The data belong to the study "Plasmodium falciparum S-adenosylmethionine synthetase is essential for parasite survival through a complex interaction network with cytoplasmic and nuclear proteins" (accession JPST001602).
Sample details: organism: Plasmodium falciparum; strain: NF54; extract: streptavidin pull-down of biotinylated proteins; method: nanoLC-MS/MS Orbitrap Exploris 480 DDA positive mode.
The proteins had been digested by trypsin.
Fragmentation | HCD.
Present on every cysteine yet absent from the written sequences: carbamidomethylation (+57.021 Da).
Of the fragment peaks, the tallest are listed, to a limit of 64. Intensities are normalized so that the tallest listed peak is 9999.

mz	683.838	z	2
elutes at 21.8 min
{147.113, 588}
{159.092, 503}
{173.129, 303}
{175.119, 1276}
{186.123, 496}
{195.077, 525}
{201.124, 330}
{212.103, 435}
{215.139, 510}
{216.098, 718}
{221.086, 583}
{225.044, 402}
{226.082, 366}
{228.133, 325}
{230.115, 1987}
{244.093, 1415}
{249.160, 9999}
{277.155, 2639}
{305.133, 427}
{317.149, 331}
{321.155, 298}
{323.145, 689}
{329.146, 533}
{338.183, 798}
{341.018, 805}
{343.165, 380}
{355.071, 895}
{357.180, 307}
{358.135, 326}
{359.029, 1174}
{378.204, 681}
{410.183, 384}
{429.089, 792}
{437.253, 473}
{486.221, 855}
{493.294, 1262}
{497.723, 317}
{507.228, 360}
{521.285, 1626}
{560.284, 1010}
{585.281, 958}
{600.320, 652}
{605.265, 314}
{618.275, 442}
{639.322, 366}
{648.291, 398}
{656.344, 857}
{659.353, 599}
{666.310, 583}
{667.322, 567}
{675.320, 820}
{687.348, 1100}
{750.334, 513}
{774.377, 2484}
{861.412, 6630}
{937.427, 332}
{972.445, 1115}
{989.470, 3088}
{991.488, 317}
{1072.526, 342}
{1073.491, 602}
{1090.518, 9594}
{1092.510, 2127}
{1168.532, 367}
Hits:
  YITQSSSYVYR - confident
Modified residues: none; Share of listed intensity explained: 64%; Bonds covered: 9 of 10; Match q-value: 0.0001; Precursor neutral mass: 1365.661 Da; Stretches of unproven order: Y1-I2
Matched peaks: 249.160 (a2) | 1090.518 (y9) | 861.412 (y7) | 989.470 (y8) | 277.155 (b2) | 774.377 (y6) | 230.115 (int. TQ) | 175.119 (y1) | 972.445 (y8-NH3) | 687.348 (y5) | 675.320 (precursor-NH3++) | 338.183 (y2) | 216.098 (int. QS) | 378.204 (b3) | 600.320 (y4) | 1073.491 (y9-NH3) | 750.334 (b7-NH3) | 215.139 (int. IT) | 437.253 (y3) | 212.103 (int. TQ-H2O) | 317.149 (int. TQS) | 321.155 (y2-NH3)